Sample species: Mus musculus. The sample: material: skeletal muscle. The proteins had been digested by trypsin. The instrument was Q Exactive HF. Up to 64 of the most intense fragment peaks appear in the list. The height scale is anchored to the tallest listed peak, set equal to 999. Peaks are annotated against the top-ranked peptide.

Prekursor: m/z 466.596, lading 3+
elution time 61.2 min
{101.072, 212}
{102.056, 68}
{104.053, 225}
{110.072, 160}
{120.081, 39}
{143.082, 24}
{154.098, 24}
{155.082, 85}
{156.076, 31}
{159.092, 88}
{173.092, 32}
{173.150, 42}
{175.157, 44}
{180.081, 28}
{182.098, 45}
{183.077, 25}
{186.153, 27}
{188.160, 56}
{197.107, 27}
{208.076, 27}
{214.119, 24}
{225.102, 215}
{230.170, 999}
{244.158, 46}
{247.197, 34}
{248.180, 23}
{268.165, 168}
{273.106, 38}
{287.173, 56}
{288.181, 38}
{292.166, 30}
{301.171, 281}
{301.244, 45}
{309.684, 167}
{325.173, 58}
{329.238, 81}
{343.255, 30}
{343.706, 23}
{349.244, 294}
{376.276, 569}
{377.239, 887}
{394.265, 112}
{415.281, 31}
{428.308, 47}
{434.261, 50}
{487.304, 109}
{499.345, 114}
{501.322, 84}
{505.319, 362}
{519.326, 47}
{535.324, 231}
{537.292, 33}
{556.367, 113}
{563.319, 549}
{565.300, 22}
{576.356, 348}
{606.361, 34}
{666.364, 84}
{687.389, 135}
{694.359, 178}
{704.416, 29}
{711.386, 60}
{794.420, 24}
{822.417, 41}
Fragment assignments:
- 376.276: y1 +K(+229.16)
- 505.319: y2 +E
- 576.356: y3 +A
- 704.416: y4 +Q
- 377.239: b1 +(+229.16)-F
- 563.319: b2 +W
- 694.359: b3 +M
- 822.417: b4 +Q
- 487.304: y2-H2O
- 244.158: y2-H2O++
- 687.389: y4-NH3
- 343.706: y4-H2O++
- 349.244: a1
- 535.324: a2
- 666.364: a3
- 794.420: a4
- 101.072: imm. Q
- 102.056: imm. E
- 104.053: imm. M
- 120.081: imm. F
- 159.092: imm. W
- 230.170: cleaved tag
Putative peptide: (+229.16)-FWMQAEK(+229.16) (confident)
PTMs: a TMT 6/10/11-plex tag on the N-terminus and a TMT 6/10/11-plex tag on K7; Elemental formula: C60[13C]8H102N12[15N]2O15S; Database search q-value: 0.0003; Protein match: Myomesin-1 (Myom1, Q62234); Location: 1244-1250; Species: Mus musculus; Observed mass: 1396.766 Da